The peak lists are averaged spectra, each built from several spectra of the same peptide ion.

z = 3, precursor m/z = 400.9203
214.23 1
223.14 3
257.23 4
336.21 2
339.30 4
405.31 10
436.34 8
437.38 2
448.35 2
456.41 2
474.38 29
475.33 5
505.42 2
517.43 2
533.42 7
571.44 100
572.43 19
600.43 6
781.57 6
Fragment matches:
474.38  y4
571.44  y5
781.57  y7
517.43  b5
257.23  y2-17
456.41  y4-18
475.33  y4 13C
572.43  y5 13C
Rank 1: PKPPPLPLSVR
Chance of being right: 90%
Formula: C57H97N15O13
Monoisotopic mass: 1199.7390 Da
Residues whose order the peaks leave open: P1-P4, L8-R11

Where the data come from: Sample organism: Zea mays. Fragmentation method: HCD. Fragment tolerance: 0.5 m/z.